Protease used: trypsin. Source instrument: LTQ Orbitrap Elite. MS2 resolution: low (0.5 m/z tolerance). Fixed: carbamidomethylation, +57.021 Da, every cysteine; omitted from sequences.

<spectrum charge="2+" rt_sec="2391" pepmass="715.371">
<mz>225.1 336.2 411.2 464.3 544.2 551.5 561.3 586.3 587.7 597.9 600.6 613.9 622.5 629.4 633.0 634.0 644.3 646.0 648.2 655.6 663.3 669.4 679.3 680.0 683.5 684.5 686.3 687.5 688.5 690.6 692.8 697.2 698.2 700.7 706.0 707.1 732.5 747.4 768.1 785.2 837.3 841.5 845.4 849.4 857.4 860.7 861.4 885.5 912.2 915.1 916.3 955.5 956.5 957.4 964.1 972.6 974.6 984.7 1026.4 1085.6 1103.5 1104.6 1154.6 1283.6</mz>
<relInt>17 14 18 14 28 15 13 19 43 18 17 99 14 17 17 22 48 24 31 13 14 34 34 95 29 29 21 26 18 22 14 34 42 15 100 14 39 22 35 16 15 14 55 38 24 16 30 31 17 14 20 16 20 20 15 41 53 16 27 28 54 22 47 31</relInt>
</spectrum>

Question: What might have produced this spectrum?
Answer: {"AALAEEKNQAQEK": 0.99}

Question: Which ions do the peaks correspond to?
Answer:
ion	m/z
y5-NH3	586.3
y10^2+	587.7
y11^2+	644.3
y12^2+	680.0
y7	845.4
b9	955.5
y8-H2O	956.5
y8-NH3	957.4
y8	974.6
b10	1026.4
y9	1103.5
y9 13C	1104.6
b11	1154.6
b12	1283.6

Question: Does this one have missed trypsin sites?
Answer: The enzyme failed to cut after K7, giving a count of 1.

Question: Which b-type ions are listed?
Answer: b9, b10, b11 and b12.

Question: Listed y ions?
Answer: y7, y8, y9, y10, y11 and y12.

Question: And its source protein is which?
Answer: Periplakin (PPL, A0A8I3P0I4), residues 1047 to 1059; number of other genes with the same peptide: 5.